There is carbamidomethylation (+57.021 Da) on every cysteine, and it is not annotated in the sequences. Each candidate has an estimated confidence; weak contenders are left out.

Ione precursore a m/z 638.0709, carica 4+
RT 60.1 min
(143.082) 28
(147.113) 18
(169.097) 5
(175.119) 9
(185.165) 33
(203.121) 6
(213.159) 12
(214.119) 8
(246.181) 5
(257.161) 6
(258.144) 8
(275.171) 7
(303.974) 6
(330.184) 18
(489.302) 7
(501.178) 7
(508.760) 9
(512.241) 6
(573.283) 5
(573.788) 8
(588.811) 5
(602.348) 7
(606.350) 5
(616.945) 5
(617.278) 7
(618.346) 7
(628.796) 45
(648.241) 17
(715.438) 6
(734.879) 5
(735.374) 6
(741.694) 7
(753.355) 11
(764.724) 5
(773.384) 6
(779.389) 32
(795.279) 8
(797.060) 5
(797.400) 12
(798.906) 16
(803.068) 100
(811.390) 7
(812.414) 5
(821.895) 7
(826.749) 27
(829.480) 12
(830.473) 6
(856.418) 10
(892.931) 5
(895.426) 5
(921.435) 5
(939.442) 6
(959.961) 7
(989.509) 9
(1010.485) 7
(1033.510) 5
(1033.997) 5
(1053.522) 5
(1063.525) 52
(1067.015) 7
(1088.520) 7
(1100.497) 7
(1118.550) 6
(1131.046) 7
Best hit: AAALRPEEDGAFRP(+15.99)SEAFETLQK (prob. 0.65)
Measured neutral mass: 2548.254 Da
Marked peaks:
803.068	y21 3+
1063.525	b11-H2O
779.389	y20 3+
143.082	b2
826.749	y22 3+
147.113	y1
798.906	y14 2+
856.418	y15 2+
258.144	y2-NH3
214.119	b3
1010.485	b10
489.302	y4
741.694	y19 3+
618.346	y5
275.171	y2
735.374	y12 2+ isotope
257.161	y2-H2O
892.931	b17 2+
734.879	y12 2+

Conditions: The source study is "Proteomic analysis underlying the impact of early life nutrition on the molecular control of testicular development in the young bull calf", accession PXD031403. Sample: Bos taurus. Sample conditions: material: testes parenchyma. Protein cleavage by trypsin. The peptide ions were fragmented by HCD; the mass spectrometer was Q Exactive.